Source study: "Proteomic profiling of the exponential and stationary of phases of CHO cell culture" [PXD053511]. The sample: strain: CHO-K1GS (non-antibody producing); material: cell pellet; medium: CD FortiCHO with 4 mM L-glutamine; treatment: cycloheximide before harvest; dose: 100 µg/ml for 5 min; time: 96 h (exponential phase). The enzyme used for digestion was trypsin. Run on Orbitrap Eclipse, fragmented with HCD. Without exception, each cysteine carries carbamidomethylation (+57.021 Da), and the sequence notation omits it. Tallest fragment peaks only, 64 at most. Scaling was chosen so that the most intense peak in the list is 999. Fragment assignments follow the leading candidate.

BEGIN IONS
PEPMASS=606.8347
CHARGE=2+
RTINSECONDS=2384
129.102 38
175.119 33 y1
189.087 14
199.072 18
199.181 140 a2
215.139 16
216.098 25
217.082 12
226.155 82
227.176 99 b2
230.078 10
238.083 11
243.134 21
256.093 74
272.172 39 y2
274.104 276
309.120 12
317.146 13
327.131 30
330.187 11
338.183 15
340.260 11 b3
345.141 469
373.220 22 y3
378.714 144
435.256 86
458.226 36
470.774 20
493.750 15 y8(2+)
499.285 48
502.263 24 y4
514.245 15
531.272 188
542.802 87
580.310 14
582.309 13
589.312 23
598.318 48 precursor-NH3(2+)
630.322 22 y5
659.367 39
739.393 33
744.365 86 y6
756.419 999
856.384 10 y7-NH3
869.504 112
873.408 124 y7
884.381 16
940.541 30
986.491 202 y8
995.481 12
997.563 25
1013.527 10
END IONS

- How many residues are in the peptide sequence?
  10 residues in total.

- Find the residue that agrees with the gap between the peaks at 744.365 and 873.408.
  Subtraction gives 129.043, which matches the residue mass of glutamate (E) (129.043).

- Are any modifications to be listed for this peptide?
  No, none.

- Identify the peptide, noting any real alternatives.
    LIIENQETPR	secure

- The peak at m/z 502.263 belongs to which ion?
  The signal at m/z 502.263 corresponds to y4, namely the last 4 residues (ETPR), charge 1+.

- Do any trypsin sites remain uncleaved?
  None.